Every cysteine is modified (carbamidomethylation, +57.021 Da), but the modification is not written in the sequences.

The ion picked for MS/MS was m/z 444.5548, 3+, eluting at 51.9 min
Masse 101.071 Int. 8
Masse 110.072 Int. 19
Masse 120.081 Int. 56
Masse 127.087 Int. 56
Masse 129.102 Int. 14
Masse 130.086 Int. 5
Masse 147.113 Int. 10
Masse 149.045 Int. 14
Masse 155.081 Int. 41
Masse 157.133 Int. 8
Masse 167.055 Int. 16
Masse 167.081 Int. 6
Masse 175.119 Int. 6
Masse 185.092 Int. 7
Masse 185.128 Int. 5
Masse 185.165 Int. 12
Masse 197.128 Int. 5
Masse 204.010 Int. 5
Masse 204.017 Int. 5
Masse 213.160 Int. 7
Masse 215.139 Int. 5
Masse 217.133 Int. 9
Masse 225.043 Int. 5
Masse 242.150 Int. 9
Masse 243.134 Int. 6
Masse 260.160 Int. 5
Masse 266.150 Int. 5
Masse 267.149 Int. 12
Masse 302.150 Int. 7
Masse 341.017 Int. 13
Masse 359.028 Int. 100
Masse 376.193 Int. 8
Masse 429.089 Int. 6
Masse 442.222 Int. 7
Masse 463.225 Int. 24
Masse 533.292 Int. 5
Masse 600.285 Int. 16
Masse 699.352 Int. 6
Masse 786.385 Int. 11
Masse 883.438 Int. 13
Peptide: GPFFPSVHSGSGR
How sure: very high, 99%
Molecular formula: C60H86N18O17 | Precursor mass error: +0.6 ppm | Share of listed intensity explained: 49% | Backbone bonds with an ion: 9 of 12 | Neutral mass: 1330.643 Da | Order taken from the database: G1-P2, G10-G12
Interpreted peaks: 110.072 is immonium H, 120.081 is immonium F, 127.087 is a2, 155.081 is b2, 167.081 is internal PS-H2O, 175.119 is y1, 185.092 is internal PS, 302.150 is b3, 376.193 is y4, 442.222 is y9^2+, 463.225 is y5, 600.285 is y6, 699.352 is y7, 786.385 is y8, 883.438 is y9

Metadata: Peptides were generated by digestion with trypsin. Note that the instrument was Q Exactive.